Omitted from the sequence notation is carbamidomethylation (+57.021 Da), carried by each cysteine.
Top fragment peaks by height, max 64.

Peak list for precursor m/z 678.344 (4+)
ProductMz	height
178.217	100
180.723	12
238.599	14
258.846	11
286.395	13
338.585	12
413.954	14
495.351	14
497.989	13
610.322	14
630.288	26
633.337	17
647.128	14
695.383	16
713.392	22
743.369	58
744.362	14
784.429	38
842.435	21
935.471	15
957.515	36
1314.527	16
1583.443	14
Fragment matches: 630.288 y5, 743.369 y6, 842.435 y7, 713.392 b7, 784.429 b8, 695.383 b7-H2O
Peptide: RPASLSTAPSEK(+114.04)GATWNVLDDQPR
Reliability: tentative, 60%
Lower-ranked matches: nothing close

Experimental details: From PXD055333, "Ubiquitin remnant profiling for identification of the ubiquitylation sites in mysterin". The sample material stems from Homo sapiens. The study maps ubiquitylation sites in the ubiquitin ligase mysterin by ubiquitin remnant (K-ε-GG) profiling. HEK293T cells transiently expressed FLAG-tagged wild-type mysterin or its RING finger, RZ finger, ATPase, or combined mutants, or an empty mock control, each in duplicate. Experimental condition: strain: HEK293T; material: cells; genotype: mysterin ATPase mutant (K2426A/K2775A) overexpression; extract: K-ε-GG ubiquitin remnant peptide enrichment. Proteins were cut into peptides with trypsin. Spectra were acquired by HCD fragmentation; the instrument was Orbitrap Fusion Lumos.